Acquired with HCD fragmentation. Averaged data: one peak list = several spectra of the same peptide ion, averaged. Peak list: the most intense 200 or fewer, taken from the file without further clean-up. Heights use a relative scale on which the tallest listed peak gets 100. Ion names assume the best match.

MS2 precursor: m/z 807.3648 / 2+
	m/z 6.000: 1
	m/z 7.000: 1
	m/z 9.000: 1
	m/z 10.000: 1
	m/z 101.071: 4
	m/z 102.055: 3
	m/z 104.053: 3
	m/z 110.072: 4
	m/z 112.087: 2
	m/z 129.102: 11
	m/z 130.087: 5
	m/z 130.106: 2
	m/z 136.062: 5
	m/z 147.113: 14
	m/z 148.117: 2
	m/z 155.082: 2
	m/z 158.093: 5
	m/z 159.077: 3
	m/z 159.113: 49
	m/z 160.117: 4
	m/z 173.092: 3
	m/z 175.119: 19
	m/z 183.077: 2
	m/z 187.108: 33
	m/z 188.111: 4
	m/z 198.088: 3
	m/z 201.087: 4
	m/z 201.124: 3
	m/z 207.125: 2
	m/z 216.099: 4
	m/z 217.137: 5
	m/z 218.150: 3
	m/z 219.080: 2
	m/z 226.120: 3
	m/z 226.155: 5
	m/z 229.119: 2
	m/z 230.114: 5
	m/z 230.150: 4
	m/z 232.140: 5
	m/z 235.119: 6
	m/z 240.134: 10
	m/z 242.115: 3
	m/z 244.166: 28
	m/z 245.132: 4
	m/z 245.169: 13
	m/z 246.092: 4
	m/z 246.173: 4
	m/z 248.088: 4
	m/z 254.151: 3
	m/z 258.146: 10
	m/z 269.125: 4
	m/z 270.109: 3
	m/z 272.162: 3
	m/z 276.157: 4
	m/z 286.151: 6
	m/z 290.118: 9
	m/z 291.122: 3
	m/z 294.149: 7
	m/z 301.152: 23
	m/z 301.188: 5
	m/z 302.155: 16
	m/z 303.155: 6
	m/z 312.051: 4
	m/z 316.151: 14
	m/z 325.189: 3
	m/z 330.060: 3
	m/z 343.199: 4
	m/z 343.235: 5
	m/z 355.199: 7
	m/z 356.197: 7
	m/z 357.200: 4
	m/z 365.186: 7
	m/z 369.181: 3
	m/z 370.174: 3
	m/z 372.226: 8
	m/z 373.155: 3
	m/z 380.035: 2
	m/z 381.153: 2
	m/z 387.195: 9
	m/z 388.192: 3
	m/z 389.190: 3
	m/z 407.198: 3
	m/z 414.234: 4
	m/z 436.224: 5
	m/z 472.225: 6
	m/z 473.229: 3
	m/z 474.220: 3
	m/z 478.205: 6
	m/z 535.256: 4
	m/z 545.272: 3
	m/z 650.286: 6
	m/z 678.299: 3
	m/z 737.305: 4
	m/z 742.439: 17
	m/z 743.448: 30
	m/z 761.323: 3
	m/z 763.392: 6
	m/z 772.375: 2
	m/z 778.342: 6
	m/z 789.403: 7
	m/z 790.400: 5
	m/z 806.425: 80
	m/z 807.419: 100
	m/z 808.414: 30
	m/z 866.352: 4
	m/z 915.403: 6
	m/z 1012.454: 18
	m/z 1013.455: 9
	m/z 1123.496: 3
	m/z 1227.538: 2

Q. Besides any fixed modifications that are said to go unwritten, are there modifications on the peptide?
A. No modification to report.

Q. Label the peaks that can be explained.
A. immonium Q = 101.071; immonium E = 102.055; immonium M = 104.053; immonium H = 110.072; y_1-H2O+ = 129.102; y_1-NH3+ = 130.087; y_1-H2O+ isotope = 130.106; y_1+ = 147.113; y_1+ isotope = 148.117; a_2+ = 159.113; a_2+ isotope = 160.117; b_2+ = 187.108; b_2+ isotope = 188.111; y_2-H2O+ = 258.146; y_2+ = 276.157; b_3+ = 316.151; b_4-H2O+ = 369.181; HQD internal = 381.153; VEAS internal = 387.195; VEAS internal isotope = 388.192; y_3-H2O+ = 389.190; y_3+ = 407.198; b_5+ = 474.220; PHQD internal = 478.205; y_4+ = 535.256; y_5+ = 650.286; PHQDQM internal = 737.305; y_6-NH3+ = 761.323; y_6+ = 778.342; y_7+ = 915.403; y_8+ = 1012.454; y_8+ isotope = 1013.455; y_9-NH3+ = 1123.496; y_10+ = 1227.538

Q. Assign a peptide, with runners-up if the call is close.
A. SVEASQPHQDQMEK
Confidence: 0.99